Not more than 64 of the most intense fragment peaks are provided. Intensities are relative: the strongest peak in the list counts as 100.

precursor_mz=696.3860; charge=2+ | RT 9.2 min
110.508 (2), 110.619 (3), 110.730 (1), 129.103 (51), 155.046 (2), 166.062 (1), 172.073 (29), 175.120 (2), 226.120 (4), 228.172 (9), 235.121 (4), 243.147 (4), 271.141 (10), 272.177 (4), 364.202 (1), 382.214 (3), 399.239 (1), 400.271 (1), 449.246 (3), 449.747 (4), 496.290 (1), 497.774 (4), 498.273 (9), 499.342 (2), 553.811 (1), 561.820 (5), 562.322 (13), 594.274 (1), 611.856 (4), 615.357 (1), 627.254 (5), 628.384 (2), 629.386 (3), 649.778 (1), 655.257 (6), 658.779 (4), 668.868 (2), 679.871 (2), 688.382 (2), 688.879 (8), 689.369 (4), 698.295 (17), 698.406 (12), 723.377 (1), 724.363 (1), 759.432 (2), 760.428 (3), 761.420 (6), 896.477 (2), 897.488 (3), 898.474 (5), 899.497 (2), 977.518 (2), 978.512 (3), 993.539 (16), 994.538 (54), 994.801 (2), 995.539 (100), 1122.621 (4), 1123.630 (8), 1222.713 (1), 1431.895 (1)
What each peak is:
| m/z | ion |
|---|---|
| 155.046 | b2-NH3 |
| 172.073 | b2 |
| 175.120 | y1 |
| 243.147 | a3 |
| 271.141 | b3 |
| 272.177 | y2 |
| 382.214 | b4-NH3 |
| 399.239 | b4 |
| 400.271 | y3 |
| 496.290 | b5 |
| 499.342 | y4 |
| 628.384 | y5 |
| 759.432 | y6 |
| 896.477 | y7 |
| 993.539 | y8 |
Shortlist:
- GNVKPHMEVKPR	high
PTMs: none
Mass error: +5.1 ppm
Bonds covered: 10 of 11
Measured neutral mass: 1390.757 Da
Cleavage: one end was not made by the enzyme
Residues whose order the peaks leave open: G1-N2

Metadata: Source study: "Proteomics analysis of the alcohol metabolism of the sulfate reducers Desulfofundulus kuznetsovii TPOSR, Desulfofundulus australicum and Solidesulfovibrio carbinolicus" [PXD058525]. Sample details: material: cells; genotype: wild type; treatment: electron donor: ethanol; dose: 20 mM; medium: sulfate basal medium with cobalt and vitamin B12; time: mid-exponential phase. The digesting enzyme was trypsin. Precursors were fragmented using HCD; instrument: Orbitrap Exploris 480.